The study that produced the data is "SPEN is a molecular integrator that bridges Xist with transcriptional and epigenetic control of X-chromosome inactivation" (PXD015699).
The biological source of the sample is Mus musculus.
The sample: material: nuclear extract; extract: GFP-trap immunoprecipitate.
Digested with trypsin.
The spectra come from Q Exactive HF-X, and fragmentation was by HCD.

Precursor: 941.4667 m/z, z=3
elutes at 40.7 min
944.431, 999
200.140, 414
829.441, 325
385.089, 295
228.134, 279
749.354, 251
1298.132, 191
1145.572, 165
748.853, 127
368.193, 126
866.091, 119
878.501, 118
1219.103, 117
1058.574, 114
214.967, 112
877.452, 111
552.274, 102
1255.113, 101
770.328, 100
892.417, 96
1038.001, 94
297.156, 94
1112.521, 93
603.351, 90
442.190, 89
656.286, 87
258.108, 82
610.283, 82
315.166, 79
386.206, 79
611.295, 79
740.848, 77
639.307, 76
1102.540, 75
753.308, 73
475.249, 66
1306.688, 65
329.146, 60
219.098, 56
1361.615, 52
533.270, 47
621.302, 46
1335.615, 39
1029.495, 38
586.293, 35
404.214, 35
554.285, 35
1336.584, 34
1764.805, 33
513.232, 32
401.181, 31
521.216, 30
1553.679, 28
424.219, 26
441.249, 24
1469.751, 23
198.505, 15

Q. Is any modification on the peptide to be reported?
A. No reportable modification.

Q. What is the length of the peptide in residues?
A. 25 amino acid residues.

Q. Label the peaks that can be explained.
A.
404.214: y_3
475.249: y_4
603.351: y_5
829.441: y_7
1058.574: y_9
1306.688: y_11
1469.751: y_12
1038.001: y_18++
1145.572: y_20++
1219.103: y_21++
1298.132: y_23++
228.134: b_2
315.166: b_3
386.206: b_4
533.270: b_5
877.452: b_8
1764.805: b_16
1029.495: y_18-NH3++
297.156: b_3-H2O
368.193: b_4-H2O
1335.615: b_13-H2O
1336.584: b_13-NH3
200.140: a_2
258.108: int QE
329.146: int AQE

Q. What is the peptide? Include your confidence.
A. NLSAFSKENSSTSYTFKTPEKAQEK
Conf.: very high, 99%

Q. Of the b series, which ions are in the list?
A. b2, b3, b4, b5, b8 and b16.

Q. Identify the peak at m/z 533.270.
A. m/z 533.270: b_5, the first 5 residues (NLSAF), charge 1+.

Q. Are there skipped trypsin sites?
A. Missed sites: 3, after K7, K17 and K21.

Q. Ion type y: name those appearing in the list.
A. y3, y4, y5, y7, y9, y11, y12, y18, y20, y21 and y23.